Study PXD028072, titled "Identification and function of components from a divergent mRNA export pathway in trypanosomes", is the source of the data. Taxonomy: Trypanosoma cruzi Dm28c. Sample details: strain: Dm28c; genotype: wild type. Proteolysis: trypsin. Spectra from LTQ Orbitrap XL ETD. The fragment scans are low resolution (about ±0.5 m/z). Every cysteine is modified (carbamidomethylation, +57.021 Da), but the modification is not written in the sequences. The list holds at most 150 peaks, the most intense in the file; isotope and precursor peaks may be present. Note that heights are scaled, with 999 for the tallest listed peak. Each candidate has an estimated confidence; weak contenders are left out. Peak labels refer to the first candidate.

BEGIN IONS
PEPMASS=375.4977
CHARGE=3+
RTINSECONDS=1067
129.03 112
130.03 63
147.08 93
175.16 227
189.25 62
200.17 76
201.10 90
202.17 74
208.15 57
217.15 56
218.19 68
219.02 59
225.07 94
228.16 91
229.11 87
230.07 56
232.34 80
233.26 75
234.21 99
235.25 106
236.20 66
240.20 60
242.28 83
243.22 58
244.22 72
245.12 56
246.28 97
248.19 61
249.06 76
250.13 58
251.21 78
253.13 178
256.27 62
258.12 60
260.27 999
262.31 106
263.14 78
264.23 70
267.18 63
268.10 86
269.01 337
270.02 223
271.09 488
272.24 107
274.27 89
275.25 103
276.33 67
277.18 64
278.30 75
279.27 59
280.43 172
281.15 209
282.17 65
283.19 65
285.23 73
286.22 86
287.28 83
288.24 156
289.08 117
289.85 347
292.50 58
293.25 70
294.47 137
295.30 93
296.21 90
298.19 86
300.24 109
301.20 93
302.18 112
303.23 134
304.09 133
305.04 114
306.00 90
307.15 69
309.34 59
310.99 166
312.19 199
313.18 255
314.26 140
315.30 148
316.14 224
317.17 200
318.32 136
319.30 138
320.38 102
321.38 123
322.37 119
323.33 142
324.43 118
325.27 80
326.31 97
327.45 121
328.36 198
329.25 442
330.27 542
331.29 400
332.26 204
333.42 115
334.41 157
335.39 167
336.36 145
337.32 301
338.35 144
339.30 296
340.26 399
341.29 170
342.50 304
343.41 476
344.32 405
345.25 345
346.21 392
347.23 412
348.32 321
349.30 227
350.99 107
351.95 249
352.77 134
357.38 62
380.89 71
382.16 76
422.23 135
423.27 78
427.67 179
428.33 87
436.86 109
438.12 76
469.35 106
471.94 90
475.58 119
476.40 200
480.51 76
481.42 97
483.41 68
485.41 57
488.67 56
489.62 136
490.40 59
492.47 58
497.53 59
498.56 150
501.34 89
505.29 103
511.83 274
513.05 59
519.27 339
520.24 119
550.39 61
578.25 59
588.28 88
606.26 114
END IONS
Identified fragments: 260.27 -> y5^2 | 519.27 -> y5 | 337.32 -> y9^3 | 253.13 -> b2 | 422.23 -> y4 | 520.24 -> y5 isotope | 606.26 -> b5 | 436.86 -> y8^2 | 234.21 -> y2 | 147.08 -> y1 | 382.16 -> b3
Peptide: DHESHPGMSK, 95%
Formula: C45H69N15O17S | Calculated monoisotopic mass: 1123.4717 Da | Precursor mass error: -0.3 ppm | Protein match: Glutamate dehydrogenase (TCDM_03103, V5B4M0) | Protein positions: 886-895 | Species: Trypanosoma cruzi | Order not shown by the fragments: S4-H5, G7-M8